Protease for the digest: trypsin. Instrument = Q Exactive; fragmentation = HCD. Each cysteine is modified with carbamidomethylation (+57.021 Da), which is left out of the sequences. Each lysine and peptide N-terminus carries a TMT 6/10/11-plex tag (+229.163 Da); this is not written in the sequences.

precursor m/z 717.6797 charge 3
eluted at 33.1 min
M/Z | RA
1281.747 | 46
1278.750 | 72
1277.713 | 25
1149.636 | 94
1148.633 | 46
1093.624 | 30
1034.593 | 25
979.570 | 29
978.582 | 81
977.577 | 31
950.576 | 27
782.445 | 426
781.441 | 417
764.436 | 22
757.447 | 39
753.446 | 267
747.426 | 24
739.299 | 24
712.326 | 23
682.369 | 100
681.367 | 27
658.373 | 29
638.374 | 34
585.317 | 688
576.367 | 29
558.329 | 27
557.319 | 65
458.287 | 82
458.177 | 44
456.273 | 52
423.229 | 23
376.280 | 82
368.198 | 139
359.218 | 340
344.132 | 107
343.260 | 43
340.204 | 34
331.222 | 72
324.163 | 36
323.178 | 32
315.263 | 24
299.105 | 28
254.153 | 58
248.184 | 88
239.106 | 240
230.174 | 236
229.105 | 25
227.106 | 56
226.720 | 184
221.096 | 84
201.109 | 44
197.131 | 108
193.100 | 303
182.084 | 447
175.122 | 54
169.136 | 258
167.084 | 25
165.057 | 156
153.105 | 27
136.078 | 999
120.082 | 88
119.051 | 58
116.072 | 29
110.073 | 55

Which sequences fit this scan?
EPEPVPVGNPMDNSGYGY
Probability correct: 99%

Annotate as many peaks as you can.
immonium Y: 136.078
int(PV-CO): 169.136
y1: 182.084
int(PV): 197.131
int(PM-CO): 201.109
y2-H2O: 221.096
int(PE): 227.106
int(PM): 229.105
cleaved tag: 230.174
y2: 239.106
int(PVG): 254.153
int(PEP): 324.163
a1: 331.222
int(PMD): 344.132
b1: 359.218
int(PVGN): 368.198
int(PEPV): 423.229
b2: 456.273
int(NPMD): 458.177
a3: 557.319
a3 M+1: 558.329
b3: 585.317
b4: 682.369
a5: 753.446
b5: 781.441
b8: 1034.593
b9: 1148.633

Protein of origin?
Chaperonin 60 subunit beta 1, chloroplastic (CPN60B1, P21240), residues 583 to 600.